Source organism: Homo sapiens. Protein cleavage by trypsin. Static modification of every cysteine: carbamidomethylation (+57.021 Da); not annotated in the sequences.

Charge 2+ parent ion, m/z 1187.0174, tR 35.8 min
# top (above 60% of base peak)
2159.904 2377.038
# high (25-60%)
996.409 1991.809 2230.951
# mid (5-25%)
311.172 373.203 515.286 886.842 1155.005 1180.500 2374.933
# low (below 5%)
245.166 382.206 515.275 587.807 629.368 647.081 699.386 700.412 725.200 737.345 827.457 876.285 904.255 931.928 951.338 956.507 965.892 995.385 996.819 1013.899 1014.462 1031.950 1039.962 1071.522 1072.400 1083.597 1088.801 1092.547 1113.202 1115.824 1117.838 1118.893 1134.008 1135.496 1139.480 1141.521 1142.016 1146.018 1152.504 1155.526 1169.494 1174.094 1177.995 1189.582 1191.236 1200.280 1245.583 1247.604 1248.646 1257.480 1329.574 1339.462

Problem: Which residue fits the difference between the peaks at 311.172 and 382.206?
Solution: The gap comes to 71.034. The residue that fits is alanine (A), residue mass 71.037.

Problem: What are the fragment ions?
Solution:
y3 +EPK	373.203
y5 +AA	515.286
y8 +QAL	827.457
y9 +E	956.507
y11 +EC	1245.583
y17	1991.809
y17++	996.409
y18++ +A	1031.950
y19 +P	2159.904
y20 +A	2230.951
b4	311.172
b5 +A	382.206
b8 +PEE	737.345
b12	1257.480
prec-CH4SO++	1155.005
prec-H2O++	1177.995

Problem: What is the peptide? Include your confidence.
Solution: AAAPAPEEEM[+15.9949]DECEQALAAEPK
Conf.: secure, 99%

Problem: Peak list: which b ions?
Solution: b4, b5, b8 and b12.